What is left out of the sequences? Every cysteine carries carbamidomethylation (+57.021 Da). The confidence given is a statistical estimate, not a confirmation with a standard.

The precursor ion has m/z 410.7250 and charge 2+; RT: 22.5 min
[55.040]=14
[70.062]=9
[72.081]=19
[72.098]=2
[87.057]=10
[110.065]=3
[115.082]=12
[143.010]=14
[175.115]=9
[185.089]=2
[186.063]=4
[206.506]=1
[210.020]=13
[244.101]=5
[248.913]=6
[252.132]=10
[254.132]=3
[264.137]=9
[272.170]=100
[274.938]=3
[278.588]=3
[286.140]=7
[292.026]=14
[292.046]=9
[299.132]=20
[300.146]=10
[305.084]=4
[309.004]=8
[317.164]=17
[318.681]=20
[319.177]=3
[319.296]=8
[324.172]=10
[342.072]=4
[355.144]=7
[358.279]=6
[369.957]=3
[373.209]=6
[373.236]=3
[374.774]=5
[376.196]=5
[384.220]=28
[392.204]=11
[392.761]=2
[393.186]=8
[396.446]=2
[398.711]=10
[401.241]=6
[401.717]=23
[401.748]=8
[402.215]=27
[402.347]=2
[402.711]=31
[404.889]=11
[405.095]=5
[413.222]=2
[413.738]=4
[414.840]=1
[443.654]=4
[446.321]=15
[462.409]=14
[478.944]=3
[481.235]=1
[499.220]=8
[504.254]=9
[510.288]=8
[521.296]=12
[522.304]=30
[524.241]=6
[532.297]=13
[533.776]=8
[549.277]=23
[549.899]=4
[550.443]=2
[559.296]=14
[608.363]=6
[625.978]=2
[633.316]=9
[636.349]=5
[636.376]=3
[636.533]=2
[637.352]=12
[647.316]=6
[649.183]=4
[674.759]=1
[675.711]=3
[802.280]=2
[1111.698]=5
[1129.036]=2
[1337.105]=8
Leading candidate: [Formyl]-GVNLHPR, probability 85%
Mods: formylation on the N-terminus; Formula: C35H57N13O10; Error: +0.4 ppm; Intensity explained: 35%; Cleavages seen: 4 of 6; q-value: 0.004; Precursor neutral mass: 819.435 Da; Stretches of unproven order: G1-V2, L4-H5
Peaks accounted for: y1+ +R (175.115) | y2+ +P (272.170) | y4+ +LH (522.304) | y5+ +N (636.349) | y5++ (318.681) | b2+ +[Formyl]-GV (185.089) | b3+ +N (299.132) | b5+ +LH (549.277) | y3-NH3+ (392.204) | parent-H2O++ (401.717) | parent-NH3++ (402.215) | imm(P) (70.062) | imm(V) (72.081)

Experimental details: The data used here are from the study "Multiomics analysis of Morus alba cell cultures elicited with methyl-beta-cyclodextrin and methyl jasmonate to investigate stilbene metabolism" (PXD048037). Species sampled: Morus alba. Recorded for this sample: material: suspension culture cells; extract: total protein, phenol extraction, tryptic digest; time: 72 h. Digestion of the proteins employed trypsin. Fragment spectra were generated by CID and measured on 6550 iFunnel Q-TOF LC/MS.